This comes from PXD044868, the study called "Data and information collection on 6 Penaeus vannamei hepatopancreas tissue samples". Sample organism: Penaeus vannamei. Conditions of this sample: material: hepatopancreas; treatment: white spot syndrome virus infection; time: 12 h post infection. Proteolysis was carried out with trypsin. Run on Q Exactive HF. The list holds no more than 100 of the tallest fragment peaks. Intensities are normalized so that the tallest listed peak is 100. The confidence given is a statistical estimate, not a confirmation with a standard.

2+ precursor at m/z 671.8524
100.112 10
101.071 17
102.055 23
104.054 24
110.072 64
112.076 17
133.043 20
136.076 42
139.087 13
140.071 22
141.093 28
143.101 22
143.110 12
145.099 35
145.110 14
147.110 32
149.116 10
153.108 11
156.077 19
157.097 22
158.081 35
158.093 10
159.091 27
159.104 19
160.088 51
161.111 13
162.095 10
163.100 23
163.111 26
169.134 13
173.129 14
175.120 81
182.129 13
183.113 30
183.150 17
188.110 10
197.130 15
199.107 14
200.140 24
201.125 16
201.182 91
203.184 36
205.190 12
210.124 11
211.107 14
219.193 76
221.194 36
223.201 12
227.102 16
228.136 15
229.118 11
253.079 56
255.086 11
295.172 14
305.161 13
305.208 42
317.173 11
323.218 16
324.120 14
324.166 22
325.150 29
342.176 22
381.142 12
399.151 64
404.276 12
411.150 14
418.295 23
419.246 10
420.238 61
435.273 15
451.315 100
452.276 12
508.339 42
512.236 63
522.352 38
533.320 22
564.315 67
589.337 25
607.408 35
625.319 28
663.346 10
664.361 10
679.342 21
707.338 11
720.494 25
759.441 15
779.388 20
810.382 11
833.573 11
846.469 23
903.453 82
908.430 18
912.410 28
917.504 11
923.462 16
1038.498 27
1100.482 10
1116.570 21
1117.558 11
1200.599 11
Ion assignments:
  175.120 y1 +R
  435.273 y3 +IF
  564.315 y4 +E
  679.342 y5 +N(deam)
  810.382 y6 +M
  923.462 y7 +L
  420.238 b1 +(itraq8)-D
  533.320 b2 +L
  664.361 b3 +M
  779.388 b4 +N(deam)
  908.430 b5 +E
  158.093 y1-17
  305.161 y2-17
  663.346 p-17^2
  102.055 imm E
  104.054 imm M
Best hit: (itraq8)-DLMN(deam)EIFR (confidence 99%)
Calculated monoisotopic mass: 1341.6905 Da
Error: -0.2 ppm
Intensity explained: 17%
Backbone bonds with an ion: 6 of 7
From protein: Uncharacterized protein (C7M84_015839, A0A3R7SLQ6)
Residues: 160-167
Taxon: Penaeus vannamei
Observed mass: 1341.690 Da
Order taken from the database: I6-F7